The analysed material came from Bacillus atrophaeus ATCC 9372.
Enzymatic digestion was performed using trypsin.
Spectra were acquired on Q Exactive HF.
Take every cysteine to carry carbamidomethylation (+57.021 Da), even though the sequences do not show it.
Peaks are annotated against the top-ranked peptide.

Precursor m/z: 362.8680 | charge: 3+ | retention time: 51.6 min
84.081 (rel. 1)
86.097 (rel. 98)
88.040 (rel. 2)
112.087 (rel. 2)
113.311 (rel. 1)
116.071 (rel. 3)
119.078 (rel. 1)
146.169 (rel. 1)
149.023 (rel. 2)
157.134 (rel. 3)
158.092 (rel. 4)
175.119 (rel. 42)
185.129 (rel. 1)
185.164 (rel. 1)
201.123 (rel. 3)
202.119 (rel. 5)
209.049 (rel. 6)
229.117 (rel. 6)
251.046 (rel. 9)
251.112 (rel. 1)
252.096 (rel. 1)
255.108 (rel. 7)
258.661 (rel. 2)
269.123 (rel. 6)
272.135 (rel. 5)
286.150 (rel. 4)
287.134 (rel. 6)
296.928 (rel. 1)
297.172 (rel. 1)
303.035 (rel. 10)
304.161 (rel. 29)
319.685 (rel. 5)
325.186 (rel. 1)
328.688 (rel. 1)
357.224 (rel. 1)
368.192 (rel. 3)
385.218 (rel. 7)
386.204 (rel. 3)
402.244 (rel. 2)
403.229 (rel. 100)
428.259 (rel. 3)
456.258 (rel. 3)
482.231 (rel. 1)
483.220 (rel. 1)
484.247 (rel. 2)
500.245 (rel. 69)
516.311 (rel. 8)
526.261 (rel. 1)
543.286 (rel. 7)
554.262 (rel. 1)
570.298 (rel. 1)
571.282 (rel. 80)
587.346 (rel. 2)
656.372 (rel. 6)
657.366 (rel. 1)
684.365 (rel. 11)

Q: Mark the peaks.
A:
- y1 +R, 175.119
- y2 +E, 304.161
- y3 +V, 403.229
- y3²⁺, 202.119
- y4 +I, 516.311
- y4²⁺, 258.661
- y5 +A, 587.346
- b2 +DR, 272.135
- b3 +I, 385.218
- b4 +D, 500.245
- b5 +A, 571.282
- b6 +I, 684.365
- y1-NH3, 158.092
- y2-H2O, 286.150
- y2-NH3, 287.134
- y3-NH3, 386.204
- b2-NH3, 255.108
- b3-NH3, 368.192
- b4-H2O, 482.231
- b4-NH3, 483.220
- a1, 88.040
- a3, 357.224
- a5, 543.286
- a6, 656.372
- int AI-CO, 157.134
- int AI, 185.129
- int ID-CO, 201.123
- int ID, 229.117
- int RIDA, 456.258
- imm L/I, 86.097
- imm R-NH3, 112.087

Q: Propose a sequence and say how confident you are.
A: DRIDAIVER - confident, 99%

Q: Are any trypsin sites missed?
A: Missed cleavages: 1; C-terminal to R2.